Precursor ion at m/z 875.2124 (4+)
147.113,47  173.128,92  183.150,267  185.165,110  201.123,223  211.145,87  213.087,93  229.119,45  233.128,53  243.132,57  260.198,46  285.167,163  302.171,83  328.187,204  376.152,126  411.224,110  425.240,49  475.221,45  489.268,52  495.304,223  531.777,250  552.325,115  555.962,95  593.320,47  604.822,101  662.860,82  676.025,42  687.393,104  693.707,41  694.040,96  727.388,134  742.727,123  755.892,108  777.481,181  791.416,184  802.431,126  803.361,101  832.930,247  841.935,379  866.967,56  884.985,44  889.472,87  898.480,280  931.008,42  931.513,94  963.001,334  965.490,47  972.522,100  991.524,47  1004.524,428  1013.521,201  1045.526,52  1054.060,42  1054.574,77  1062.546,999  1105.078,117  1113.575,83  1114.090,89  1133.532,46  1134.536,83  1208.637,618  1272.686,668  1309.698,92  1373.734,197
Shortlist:
1. RQPLGPKPGFM(+15.99)VEGATLETVTPIPYDVVNDLK: 0.99
Chemical formula: C158H253N39O48S
Monoisotopic mass: 3496.8276 Da
Precursor error: -2.0 ppm
Bond coverage: 20 of 31
Observed mass: 3496.820 Da
Stretches of unproven order: R1-Q2, P3-L4, P6-K7, P8-V12, P22-I23, D26-V28, N29-D30
Annotation: 147.113 y1, 260.198 y2, 489.268 y4, 802.431 y7, 965.490 y8, 1062.546 y9, 531.777 y9^2+, 1272.686 y11, 1373.734 y12, 285.167 b2, 495.304 b4, 552.325 b5, 777.481 b7, 662.860 b12^2+, 727.388 b13^2+, 755.892 b14^2+, 791.416 b15^2+, 841.935 b16^2+, 898.480 b17^2+, 963.001 b18^2+, 1013.521 b19^2+, 676.025 b19^3+, 1113.575 b21^2+, 742.727 b21^3+, 1045.526 y9-NH3, 1208.637 b11-NH3, 604.822 b11-NH3^2+, 832.930 b16-H2O^2+, 889.472 b17-H2O^2+, 1004.524 b19-H2O^2+, 1054.060 b20-H2O^2+, 1105.078 b21-NH3^2+, 173.128 int(TV-CO), 183.150 int(PL-CO), 201.123 int(TV), 211.145 int(PL), 229.119 int(VE), 243.132 int(LE), 302.171 int(TVT), 376.152 int(M(+15.99)VE), 475.221 int(PYDV)

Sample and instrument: Sample source (organism): Solanum lycopersicum. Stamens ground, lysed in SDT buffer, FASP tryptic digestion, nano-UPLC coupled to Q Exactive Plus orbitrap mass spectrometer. Experimental condition: strain: Micro-Tom; material: stamens from 10 mm floral buds. Proteolysis was carried out with trypsin.